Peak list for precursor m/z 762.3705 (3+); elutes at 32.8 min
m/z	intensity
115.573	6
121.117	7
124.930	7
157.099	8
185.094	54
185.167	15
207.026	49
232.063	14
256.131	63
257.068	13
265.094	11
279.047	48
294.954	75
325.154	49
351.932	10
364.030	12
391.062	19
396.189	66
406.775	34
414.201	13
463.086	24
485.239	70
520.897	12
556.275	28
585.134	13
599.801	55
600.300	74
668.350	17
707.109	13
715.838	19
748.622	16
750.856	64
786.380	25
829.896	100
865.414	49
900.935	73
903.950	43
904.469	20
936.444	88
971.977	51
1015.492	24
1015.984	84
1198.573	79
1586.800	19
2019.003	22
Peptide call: [+42.0106]-AAASAAAASAASGSPGPGEGSAGGEKR
Assignment confidence: 90%
Chemical formula: C91H149N31O38
Calculated mass: 2284.0680 Da
Precursor neutral mass: 2284.090 Da
Stretches of unproven order: A1-A2, A11-S14, P15-R27
Ion assignments: 599.801 -> y13(2+) | 750.856 -> y17(2+) | 786.380 -> y18(2+) +A | 829.896 -> y19(2+) +S | 865.414 -> y20(2+) +A | 900.935 -> y21(2+) +A | 936.444 -> y22(2+) +A | 971.977 -> y23(2+) +A | 1015.492 -> y24(2+) +S | 185.094 -> b2 +[+42.0106]-AA | 256.131 -> b3 +A | 414.201 -> b5 +SA | 485.239 -> b6 +A | 556.275 -> b7 +A | 325.154 -> b4-H2O | 396.189 -> b5-H2O | 157.099 -> a2 | 600.300 -> y13(2+) iso1

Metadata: The sample was obtained from Homo sapiens. For these spectra the fragmentation method was HCD.